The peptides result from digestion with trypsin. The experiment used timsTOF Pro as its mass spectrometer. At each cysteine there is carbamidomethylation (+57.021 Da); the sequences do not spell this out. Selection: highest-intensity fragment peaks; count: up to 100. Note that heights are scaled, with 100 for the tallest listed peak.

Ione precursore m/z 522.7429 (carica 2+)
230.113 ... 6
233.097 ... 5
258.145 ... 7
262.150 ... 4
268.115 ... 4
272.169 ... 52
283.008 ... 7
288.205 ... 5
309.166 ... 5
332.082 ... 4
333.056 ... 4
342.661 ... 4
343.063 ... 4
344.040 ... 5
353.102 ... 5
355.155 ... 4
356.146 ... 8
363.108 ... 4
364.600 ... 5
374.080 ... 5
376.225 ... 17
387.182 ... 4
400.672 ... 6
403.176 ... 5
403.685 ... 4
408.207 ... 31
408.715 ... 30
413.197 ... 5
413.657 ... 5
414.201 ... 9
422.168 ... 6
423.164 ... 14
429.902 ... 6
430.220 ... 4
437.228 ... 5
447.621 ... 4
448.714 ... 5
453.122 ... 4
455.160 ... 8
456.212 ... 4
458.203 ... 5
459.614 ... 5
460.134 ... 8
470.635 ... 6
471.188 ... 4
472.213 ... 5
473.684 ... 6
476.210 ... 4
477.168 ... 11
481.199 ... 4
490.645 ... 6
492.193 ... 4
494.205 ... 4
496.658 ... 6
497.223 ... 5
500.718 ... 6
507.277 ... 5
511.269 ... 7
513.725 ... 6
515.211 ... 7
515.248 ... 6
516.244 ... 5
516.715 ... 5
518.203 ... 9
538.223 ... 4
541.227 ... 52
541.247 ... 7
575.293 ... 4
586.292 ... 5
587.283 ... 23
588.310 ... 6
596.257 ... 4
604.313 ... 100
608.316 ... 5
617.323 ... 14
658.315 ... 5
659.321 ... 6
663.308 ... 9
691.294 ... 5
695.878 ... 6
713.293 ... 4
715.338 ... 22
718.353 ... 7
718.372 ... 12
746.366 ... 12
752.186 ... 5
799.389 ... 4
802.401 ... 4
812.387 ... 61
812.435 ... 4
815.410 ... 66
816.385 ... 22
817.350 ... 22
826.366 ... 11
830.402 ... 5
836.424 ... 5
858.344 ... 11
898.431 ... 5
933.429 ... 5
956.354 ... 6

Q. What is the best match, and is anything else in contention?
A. TMPGAAEDPR - 99%

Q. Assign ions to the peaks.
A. 233.097 is b2, 272.169 is y2, 458.203 is b5, 472.213 is y9 2+, 516.244 is y4, 587.283 is y5, 658.315 is y6, 715.338 is y7, 812.387 is y8

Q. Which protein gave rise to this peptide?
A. Oxygen-dependent coproporphyrinogen-III oxidase (hemF, B8GZX1), residues 92 to 101.

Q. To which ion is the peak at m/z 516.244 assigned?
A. mz=516.244; ion=y4; description=the last 4 residues (EDPR), charge 1+

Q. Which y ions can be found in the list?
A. y2, y4, y5, y6, y7, y8 and y9.

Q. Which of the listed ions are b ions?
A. b2 and b5.